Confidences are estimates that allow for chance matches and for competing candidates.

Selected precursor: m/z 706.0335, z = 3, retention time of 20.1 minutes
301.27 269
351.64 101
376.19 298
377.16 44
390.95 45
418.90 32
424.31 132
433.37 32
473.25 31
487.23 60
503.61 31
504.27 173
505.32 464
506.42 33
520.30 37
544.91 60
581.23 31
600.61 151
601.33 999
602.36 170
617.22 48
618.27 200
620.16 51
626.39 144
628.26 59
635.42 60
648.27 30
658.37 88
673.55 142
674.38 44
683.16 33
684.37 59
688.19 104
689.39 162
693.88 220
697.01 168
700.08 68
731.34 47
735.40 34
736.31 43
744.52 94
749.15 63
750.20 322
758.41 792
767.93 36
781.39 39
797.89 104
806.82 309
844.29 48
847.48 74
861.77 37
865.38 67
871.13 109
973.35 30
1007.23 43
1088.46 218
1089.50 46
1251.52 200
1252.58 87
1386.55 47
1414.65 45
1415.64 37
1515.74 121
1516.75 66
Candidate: [+229.1629]-LGLDSEEDYYTPQK[+229.1629]
Estimated probability: 99%
Calculated monoisotopic mass: 2115.0778 Da
Mass error: +0.4 ppm
Share of listed intensity explained: 59%
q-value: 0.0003
Protein's organism: Homo sapiens
Residues whose order the peaks leave open: L1-E6
Ions assigned: 301.27 = y3++, 351.64 = y4++, 376.19 = y1, 377.16 = y1 13C, 433.37 = y5++, 504.27 = y2, 544.91 = b8++, 601.33 = y3, 602.36 = y3 13C, 617.22 = b9-H2O++, 626.39 = b9++, 684.37 = y4-H2O, 758.41 = b11++, 797.89 = b12-H2O++, 806.82 = b12++, 844.29 = b6, 847.48 = y5-H2O, 865.38 = y5, 871.13 = b13++, 973.35 = b7, 1088.46 = b8, 1089.50 = b8 13C, 1251.52 = b9, 1252.58 = b9 13C, 1414.65 = b10, 1415.64 = b10 13C, 1515.74 = b11, 1516.75 = b11 13C

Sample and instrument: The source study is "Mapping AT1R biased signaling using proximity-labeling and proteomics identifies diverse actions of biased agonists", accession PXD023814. The sample analysed here came from Homo sapiens. Enzymatic digestion was performed using trypsin. Spectra were acquired by CID fragmentation. Fragment m/z values are accurate only to about 0.5.